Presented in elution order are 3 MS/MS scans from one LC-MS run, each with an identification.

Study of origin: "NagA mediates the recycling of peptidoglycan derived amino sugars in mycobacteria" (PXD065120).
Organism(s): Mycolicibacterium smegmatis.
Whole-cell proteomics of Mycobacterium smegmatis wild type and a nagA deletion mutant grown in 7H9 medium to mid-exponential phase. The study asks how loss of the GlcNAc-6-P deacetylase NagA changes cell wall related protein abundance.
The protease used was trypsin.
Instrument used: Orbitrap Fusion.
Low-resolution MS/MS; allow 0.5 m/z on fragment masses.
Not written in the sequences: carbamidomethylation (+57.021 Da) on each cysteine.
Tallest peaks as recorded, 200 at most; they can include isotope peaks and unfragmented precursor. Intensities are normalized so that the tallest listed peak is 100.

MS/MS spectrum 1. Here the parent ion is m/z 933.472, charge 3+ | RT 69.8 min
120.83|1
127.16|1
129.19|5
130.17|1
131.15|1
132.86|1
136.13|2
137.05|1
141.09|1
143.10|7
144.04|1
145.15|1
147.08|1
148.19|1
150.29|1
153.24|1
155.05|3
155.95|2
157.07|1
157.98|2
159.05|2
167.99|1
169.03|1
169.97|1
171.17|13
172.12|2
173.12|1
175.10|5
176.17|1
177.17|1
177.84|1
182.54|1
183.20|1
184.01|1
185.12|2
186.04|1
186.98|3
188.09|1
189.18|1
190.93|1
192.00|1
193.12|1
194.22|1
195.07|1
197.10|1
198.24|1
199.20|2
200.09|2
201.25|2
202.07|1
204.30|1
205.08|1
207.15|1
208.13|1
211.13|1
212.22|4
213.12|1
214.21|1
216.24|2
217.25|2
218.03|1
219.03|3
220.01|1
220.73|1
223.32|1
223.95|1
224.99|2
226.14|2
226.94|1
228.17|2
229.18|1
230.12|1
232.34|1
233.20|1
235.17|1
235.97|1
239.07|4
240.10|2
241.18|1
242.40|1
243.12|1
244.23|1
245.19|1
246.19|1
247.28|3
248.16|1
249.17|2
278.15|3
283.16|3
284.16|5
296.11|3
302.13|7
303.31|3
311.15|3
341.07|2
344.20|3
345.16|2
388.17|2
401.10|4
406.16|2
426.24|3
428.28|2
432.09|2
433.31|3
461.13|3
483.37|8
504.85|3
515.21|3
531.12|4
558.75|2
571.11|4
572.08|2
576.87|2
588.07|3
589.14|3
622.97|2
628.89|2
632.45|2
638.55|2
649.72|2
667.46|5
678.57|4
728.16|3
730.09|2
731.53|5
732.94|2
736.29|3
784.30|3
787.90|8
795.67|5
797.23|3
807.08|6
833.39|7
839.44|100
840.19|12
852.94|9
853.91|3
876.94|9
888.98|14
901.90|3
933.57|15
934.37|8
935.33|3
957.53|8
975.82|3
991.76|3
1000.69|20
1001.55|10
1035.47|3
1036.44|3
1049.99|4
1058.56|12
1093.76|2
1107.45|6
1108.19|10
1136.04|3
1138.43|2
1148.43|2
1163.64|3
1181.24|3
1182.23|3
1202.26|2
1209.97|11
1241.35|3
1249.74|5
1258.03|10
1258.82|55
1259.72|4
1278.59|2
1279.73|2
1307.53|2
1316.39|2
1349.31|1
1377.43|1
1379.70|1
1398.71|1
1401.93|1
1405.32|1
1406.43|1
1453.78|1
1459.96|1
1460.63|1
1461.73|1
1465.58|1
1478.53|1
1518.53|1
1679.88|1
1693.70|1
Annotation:
839.44	y23+++
1000.69	y18++
171.17	b2
1209.97	y22++
1258.03	y23++
852.94	y15++
876.94	y24+++
143.10	a2
1107.45	y20++
175.10	y1
284.16	b3
784.30	y14++
1181.24	y21++
Candidate: AVIPGFVDSHAHLVFAGDRSEEFAAR - confident, 98%
Stretches of unproven order: A1-V2, V7-D8, S9-A11, L13-A25

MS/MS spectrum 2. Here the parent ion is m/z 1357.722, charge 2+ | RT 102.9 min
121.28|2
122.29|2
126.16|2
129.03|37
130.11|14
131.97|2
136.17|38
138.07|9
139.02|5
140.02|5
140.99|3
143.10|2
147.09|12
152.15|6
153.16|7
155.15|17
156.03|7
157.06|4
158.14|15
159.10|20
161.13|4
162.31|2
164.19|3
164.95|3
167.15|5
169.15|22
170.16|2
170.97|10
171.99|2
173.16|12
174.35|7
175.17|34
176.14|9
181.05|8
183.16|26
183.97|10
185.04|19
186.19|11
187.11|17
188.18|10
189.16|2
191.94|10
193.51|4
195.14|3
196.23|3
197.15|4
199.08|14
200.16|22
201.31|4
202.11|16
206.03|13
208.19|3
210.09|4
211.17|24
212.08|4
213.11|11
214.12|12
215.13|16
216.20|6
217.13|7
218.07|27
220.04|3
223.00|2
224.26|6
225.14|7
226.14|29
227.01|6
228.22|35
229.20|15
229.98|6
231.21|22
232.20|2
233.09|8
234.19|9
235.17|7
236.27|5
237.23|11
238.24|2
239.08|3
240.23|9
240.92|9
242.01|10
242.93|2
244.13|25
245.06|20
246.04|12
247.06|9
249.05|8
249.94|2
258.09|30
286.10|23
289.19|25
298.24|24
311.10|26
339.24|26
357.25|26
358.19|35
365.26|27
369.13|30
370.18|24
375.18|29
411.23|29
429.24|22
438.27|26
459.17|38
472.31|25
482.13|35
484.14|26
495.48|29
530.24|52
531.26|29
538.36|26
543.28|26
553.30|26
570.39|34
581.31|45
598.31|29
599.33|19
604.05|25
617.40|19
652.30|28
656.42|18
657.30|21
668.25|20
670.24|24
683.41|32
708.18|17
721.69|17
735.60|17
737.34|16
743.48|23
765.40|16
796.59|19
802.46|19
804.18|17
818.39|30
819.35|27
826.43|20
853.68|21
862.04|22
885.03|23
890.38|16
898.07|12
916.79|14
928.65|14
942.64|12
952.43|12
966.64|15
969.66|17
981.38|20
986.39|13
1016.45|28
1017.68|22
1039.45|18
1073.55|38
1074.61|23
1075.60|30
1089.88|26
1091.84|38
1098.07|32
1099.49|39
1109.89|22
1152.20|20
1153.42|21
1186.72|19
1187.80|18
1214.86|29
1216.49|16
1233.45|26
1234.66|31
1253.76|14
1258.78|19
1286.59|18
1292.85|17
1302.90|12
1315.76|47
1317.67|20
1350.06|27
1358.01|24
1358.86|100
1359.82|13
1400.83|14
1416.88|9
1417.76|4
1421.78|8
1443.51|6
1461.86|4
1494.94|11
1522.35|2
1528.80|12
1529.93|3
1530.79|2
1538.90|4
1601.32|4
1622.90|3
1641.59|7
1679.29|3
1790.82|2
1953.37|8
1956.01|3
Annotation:
530.24	y5
581.31	b6-NH3
1073.55	y10 or b11
459.17	y4
175.17	y1
369.13	b4-NH3
598.31	b6
1016.45	y9
289.19	b3
185.04	b2-NH3
1186.72	y11 or b12
202.11	b2
158.14	y1-NH3
1400.83	b14
1528.80	y14 or b15
Candidate: SNSPLVGTSTEIVDKLGPFIEAGVQR - fairly confident, 90%
Stretches of unproven order: S1-N2, P4-V6, G7-D14, K15-G17, P18-E21, G23-Q25

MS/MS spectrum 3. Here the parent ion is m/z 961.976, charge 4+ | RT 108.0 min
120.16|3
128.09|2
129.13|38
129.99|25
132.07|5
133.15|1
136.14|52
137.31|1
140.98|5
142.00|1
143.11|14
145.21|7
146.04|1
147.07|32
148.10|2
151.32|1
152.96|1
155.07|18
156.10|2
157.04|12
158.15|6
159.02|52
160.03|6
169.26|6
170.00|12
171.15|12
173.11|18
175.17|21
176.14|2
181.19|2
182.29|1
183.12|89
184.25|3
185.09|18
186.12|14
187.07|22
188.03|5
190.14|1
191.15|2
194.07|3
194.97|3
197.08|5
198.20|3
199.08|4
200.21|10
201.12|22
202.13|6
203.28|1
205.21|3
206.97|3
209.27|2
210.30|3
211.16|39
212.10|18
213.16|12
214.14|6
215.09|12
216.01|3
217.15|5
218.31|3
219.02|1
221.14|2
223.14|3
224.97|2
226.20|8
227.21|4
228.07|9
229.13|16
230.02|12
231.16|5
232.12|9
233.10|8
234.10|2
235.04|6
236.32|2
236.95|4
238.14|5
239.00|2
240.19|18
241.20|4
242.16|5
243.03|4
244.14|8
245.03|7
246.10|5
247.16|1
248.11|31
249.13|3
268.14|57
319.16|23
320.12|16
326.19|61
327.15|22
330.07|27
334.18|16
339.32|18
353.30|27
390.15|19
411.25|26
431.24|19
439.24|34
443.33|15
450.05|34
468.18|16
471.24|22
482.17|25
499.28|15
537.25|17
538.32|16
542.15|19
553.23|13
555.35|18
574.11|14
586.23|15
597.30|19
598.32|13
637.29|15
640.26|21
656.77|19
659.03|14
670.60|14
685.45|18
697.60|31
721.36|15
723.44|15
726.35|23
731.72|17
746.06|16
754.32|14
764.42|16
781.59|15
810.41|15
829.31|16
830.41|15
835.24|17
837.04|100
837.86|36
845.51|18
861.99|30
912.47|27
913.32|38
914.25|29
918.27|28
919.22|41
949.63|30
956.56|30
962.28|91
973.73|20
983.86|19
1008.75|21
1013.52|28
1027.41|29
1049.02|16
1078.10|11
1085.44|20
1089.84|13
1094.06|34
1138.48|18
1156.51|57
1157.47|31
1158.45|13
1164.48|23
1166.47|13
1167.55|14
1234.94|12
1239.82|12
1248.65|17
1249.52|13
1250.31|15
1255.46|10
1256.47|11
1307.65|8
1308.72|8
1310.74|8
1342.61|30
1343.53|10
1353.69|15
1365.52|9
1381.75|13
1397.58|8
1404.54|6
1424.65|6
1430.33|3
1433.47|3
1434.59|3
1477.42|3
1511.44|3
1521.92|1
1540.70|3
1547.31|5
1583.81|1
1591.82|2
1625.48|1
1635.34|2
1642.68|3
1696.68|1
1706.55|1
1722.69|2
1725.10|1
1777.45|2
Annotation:
1156.51	y9
159.02	imm(W)
136.14	imm(Y)
129.13	a2 or y1-H2O
147.07	y1
1157.47	y9 isotope
248.11	y2
1342.61	y11
861.99	y15++
1027.41	y8
912.47	y7
482.17	y4 or b5
726.35	y6
319.16	y3
597.30	y5
1138.48	y9-H2O
1353.69	y24++
1167.55	b22++
157.04	b2
1343.53	y11 isotope
1255.46	y10
226.20	a3
1722.69	y15
Candidate: GVPIDLVTDQTSAHDPLSYLPIGISVEDWEDYATK - fairly confident, 90%
Stretches of unproven order: G1-V2, P3-T11, S12-L20, P21-I22, G23-I24, D31-Y32